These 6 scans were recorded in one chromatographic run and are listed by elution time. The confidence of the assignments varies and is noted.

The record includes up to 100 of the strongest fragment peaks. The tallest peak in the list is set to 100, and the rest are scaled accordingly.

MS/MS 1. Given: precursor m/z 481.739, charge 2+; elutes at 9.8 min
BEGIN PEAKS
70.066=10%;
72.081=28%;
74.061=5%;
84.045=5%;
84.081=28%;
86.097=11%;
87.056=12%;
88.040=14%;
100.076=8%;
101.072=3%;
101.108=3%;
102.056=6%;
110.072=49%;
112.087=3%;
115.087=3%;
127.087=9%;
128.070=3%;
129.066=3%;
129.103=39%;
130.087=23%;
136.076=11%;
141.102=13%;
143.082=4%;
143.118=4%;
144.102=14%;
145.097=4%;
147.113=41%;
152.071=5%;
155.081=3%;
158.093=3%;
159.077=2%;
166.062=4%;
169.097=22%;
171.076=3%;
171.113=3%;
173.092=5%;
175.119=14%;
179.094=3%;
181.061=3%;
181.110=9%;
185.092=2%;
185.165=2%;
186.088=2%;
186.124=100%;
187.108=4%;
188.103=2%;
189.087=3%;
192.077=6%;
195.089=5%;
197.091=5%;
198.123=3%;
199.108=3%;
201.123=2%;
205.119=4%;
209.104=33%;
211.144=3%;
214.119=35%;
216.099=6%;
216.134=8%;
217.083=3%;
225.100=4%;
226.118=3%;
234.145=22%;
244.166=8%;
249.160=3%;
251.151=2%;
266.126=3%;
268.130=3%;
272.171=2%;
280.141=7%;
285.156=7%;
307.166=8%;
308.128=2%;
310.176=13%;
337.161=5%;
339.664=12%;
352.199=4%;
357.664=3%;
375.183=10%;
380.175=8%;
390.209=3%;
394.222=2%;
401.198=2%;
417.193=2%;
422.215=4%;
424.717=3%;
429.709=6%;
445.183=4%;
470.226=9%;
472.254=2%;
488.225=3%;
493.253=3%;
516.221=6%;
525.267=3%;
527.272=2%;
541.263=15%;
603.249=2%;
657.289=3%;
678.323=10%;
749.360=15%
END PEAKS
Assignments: nothing assigned
Rank 1: unidentified

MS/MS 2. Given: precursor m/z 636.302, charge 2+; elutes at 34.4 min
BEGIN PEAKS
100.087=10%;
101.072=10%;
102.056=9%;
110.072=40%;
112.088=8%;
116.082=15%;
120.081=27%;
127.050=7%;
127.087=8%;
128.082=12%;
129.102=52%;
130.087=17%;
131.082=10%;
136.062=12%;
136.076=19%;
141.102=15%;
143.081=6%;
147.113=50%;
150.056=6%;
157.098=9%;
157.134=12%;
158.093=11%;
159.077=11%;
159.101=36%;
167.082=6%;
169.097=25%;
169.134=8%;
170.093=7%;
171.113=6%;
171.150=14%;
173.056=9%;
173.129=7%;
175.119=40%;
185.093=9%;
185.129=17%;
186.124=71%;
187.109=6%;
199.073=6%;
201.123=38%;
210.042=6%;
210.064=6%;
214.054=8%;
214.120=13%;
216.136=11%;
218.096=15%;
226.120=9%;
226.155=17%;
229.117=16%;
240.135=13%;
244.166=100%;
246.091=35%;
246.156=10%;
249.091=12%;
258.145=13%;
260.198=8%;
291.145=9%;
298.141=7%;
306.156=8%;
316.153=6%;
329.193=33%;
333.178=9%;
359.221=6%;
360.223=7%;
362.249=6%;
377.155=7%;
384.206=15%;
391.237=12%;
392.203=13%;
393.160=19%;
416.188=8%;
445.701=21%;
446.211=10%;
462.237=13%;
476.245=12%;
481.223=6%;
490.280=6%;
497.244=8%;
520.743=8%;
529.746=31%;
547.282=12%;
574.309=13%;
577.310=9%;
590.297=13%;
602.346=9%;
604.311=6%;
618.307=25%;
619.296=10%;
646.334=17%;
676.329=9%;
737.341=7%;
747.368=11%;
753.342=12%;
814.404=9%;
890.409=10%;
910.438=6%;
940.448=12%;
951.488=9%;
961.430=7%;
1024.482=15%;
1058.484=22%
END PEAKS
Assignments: 110.07 (H immonium) | 112.09 (R-NH3 immonium) | 120.08 (F immonium) | 158.09 (y1-NH3) | 175.12 (y1) | 186.12 (a2) | 214.12 (b2) | 445.70 (y7(2+)) | 481.22 (y8(2+)) | 490.28 (y4) | 520.74 (y9-H2O(2+)) | 529.75 (y9(2+)) | 577.31 (y5) | 737.34 (y6) | 961.43 (y8) | 1058.48 (y9)
Rank 1: NVPAH[+15.9949]C[+57.0215]SPAFR
Conf.: 75%
Lower-ranked matches: none of these, probability 25%

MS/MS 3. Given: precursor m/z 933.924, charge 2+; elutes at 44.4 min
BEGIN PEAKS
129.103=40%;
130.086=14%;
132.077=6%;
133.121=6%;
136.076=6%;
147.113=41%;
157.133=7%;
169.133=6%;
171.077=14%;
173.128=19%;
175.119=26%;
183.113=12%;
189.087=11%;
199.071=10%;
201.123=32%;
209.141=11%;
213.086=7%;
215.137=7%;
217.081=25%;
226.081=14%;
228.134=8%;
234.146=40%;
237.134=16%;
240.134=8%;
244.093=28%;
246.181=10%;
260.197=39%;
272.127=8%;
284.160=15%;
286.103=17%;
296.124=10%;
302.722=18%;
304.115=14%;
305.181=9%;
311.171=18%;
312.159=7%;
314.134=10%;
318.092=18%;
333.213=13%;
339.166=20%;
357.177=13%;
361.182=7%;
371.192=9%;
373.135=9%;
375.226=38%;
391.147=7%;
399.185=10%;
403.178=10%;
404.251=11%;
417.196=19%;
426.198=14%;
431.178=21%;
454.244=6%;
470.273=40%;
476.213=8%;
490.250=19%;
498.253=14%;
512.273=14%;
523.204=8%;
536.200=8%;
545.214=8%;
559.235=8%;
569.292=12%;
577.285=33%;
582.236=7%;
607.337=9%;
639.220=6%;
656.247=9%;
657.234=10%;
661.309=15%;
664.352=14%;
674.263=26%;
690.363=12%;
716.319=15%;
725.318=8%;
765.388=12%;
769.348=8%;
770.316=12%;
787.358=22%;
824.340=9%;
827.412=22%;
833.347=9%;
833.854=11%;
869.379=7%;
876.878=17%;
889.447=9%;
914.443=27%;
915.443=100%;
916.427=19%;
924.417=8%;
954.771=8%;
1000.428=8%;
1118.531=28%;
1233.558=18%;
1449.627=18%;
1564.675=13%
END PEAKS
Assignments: 129.10 (y1-H2O) | 130.09 (y1-NH3) | 136.08 (Y immonium) | 147.11 (y1) | 173.13 (a2) | 183.11 (b2-H2O) | 201.12 (b2) | 234.15 (y2) | 284.16 (b3-H2O) | 286.10 (int. STD-H2O) | 304.12 (int. STD) | 333.21 (y3) | 391.15 (int. STDS) | 399.19 (b4-H2O) | 417.20 (b4) | 470.27 (y4) | 607.34 (y5) | 664.35 (y6) | 716.32 (y13-H2O(2+)) | 725.32 (y13(2+)) | 824.34 (y15-H2O(2+)) | 827.41 (y7) | 833.35 (y15(2+)) | 833.85 (y15(2+)+i) | 876.88 (y16(2+)) | 914.44 (y8) | 915.44 (y8+i) | 924.42 (prec-H2O(2+)) | 1118.53 (y10) | 1233.56 (y11) | 1449.63 (y13) | 1564.68 (y14)
Rank 1: ISTDSEDGFSYGHHVSK as its M+1 isotope
Conf.: 99%

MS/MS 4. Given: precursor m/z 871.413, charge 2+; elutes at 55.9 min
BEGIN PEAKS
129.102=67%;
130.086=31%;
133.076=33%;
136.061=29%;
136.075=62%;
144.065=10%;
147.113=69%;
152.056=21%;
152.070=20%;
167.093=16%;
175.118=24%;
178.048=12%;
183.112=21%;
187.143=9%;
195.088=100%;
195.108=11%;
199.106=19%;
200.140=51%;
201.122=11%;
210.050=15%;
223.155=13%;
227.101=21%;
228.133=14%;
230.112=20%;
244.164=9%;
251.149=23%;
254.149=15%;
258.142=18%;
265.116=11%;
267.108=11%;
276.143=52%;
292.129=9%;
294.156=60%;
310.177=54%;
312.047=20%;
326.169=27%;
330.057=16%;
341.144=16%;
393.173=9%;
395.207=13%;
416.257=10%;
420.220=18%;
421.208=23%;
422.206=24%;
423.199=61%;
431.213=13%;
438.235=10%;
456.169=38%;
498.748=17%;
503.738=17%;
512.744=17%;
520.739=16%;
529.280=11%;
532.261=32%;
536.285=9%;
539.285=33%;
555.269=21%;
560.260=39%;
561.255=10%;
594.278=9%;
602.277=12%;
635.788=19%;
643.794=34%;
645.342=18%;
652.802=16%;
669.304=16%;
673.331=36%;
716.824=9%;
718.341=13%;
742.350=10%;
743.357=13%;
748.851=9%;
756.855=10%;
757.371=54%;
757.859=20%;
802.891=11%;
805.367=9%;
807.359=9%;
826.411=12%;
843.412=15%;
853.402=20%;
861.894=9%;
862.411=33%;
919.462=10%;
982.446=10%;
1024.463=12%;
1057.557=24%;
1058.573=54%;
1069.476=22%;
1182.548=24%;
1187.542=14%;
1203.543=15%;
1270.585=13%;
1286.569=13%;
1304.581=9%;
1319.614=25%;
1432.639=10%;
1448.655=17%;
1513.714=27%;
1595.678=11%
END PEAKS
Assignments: nothing assigned
Rank 1: unassigned

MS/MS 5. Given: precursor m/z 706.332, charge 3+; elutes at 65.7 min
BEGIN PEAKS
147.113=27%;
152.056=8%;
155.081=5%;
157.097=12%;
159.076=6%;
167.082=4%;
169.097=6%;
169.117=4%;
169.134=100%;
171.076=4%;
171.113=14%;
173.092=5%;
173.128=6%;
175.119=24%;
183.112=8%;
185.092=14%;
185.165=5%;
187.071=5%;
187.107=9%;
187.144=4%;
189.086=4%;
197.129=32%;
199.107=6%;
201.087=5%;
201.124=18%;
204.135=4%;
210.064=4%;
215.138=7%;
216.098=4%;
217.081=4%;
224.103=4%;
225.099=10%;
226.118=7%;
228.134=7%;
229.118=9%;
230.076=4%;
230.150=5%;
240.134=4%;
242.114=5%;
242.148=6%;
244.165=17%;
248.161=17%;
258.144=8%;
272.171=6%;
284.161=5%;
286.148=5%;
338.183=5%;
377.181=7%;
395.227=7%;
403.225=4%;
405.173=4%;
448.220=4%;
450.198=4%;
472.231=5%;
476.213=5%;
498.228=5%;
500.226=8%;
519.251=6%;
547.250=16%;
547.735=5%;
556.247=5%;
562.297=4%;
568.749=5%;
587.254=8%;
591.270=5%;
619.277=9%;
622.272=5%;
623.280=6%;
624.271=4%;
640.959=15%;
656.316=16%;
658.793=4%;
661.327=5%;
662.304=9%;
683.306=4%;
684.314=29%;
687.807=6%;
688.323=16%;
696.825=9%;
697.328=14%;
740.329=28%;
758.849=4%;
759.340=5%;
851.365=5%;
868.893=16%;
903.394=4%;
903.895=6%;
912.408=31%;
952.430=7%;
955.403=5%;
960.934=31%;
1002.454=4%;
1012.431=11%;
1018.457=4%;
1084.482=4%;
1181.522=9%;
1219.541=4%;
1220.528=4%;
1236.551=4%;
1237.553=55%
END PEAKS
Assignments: nothing assigned
Rank 1: unidentified

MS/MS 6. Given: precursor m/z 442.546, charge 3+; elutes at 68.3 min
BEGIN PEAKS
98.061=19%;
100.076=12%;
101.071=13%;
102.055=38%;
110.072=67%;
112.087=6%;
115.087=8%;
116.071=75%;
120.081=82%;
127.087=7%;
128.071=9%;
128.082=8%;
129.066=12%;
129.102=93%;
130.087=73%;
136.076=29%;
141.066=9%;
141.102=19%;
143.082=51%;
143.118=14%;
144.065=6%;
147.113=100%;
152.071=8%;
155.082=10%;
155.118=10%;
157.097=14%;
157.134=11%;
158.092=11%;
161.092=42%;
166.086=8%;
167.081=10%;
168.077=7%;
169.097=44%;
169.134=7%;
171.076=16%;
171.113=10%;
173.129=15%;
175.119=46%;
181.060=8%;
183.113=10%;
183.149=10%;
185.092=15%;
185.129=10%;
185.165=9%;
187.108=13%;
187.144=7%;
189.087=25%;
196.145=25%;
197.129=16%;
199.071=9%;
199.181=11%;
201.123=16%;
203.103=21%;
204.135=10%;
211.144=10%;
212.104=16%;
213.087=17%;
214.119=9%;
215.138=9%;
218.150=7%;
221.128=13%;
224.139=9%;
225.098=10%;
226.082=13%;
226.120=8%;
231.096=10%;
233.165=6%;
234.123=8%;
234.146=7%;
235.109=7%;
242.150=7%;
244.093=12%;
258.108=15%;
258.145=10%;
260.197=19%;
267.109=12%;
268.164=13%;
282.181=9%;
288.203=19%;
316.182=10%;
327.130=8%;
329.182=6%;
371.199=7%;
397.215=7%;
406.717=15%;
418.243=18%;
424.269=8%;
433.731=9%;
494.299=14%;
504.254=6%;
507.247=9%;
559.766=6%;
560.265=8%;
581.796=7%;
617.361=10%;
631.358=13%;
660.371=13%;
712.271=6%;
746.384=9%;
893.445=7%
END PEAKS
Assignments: 102.06 (E immonium) | 110.07 (H immonium) | 120.08 (F immonium) | 129.10 (y1-H2O) | 130.09 (y1-NH3) | 147.11 (y1) | 161.09 (a2) | 171.08 (b2-H2O) | 189.09 (b2) | 204.14 (y3(2+)) | 260.20 (y2) | 316.18 (y5(2+)) | 494.30 (y4) | 504.25 (y8(2+)) | 559.77 (y9-H2O(2+)) | 560.27 (y9-NH3(2+)) | 631.36 (y5) | 746.38 (y6) | 893.45 (y7)
Rank 1: STENFDHSFLK as its M+1 isotope
Conf.: 99%

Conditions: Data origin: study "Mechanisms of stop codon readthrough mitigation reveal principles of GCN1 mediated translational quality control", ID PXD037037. The study's record names Caenorhabditis elegans and Homo sapiens. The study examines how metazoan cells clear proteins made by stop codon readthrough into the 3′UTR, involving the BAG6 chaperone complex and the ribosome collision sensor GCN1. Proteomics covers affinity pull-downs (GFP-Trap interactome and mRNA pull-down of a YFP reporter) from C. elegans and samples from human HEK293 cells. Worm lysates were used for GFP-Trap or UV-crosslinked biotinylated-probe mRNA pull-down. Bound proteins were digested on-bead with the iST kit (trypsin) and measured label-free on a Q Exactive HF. Digest: trypsin. Peptides were fragmented with HCD and the spectra were recorded on Q Exactive HF.